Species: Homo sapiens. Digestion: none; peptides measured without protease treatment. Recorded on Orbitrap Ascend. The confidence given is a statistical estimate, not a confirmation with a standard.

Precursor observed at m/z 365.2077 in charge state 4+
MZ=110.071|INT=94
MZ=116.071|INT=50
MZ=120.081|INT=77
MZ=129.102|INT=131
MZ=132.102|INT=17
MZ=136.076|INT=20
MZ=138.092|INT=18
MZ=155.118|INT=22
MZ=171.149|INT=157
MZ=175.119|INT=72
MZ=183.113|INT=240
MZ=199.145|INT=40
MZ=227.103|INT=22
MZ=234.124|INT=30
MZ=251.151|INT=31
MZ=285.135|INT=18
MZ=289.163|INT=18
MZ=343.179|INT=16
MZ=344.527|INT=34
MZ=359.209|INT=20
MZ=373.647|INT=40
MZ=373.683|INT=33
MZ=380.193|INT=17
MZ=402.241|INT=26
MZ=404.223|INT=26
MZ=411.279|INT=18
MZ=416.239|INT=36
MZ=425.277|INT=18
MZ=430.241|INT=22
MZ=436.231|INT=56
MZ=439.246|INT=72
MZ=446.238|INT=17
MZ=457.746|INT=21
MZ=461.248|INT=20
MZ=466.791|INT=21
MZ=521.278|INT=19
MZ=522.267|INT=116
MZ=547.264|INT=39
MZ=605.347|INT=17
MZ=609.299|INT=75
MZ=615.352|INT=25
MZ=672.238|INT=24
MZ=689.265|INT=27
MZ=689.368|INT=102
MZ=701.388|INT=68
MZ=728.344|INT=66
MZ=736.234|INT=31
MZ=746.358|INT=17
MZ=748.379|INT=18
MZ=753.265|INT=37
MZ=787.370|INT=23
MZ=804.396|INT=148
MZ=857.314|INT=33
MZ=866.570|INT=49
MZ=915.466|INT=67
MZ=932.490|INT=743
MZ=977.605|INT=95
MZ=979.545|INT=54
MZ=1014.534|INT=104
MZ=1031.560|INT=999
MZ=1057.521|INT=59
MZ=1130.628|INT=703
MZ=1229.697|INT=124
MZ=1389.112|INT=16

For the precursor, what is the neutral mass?
Neutral mass = 4 × (m/z − 1.00728) = 1456.802 Da.

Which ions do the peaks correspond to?
175.119 = y1+ | 404.223 = y3+ | 689.368 = y5+ | 804.396 = y6+ | 932.490 = y7+ | 1031.560 = y8+ | 344.527 = y8+++ | 1130.628 = y9+ | 1229.697 = y10+ | 615.352 = y10++ | 787.370 = y6-NH3+ | 915.466 = y7-NH3+ | 457.746 = y7-H2O++ | 1014.534 = y8-NH3+ | 171.149 = int(VV-CO) | 199.145 = int(VV)

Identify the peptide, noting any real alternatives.
EVVVVKDRETQR (confidence 0.99)

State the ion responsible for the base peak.
Peak m/z 1031.560 -> y8+: the last 8 residues (VKDRETQR), charge 1+.

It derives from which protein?
RNA-binding protein 3 (RBM3, P98179), residues 34 to 45; number of other genes with the same peptide: 1.

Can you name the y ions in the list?
y1, y3, y5, y6, y7, y8, y9 and y10.